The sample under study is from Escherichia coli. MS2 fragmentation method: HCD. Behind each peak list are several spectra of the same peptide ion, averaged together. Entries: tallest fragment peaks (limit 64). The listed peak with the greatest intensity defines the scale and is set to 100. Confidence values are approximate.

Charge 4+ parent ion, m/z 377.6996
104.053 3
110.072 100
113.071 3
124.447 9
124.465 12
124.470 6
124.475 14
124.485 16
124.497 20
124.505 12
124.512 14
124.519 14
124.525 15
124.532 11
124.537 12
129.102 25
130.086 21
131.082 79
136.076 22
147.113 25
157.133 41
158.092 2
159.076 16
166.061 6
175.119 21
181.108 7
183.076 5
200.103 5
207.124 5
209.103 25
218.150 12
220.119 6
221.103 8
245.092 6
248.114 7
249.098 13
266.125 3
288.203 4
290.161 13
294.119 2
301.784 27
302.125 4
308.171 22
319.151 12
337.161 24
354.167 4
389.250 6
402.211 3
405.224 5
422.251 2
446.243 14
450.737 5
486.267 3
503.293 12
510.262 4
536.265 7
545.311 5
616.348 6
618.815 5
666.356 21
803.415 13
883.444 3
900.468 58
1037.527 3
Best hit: SAIAQHPHYNTIR
Confidence in the match: confident
PTMs: none | Chemical formula: C66H102N22O19 | Theoretical neutral mass: 1506.7692 Da | Matched intensity: 46% | Bonds covered: 10 of 12 | From protein: Protein YdcF (ydcF, P34209)
Explained peaks: 110.072 [imm H], 131.082 [a2], 136.076 [imm Y], 158.092 [y1-NH3], 159.076 [b2], 175.119 [y1], 200.103 [int AQ], 266.125 [int QH], 288.203 [y2], 337.161 [int AQH], 389.250 [y3], 402.211 [y6^2+], 450.737 [y7^2+], 486.267 [y4-NH3], 503.293 [y4], 510.262 [y8-H2O^2+], 618.815 [y10^2+], 666.356 [y5], 803.415 [y6], 883.444 [y7-NH3], 900.468 [y7], 1037.527 [y8]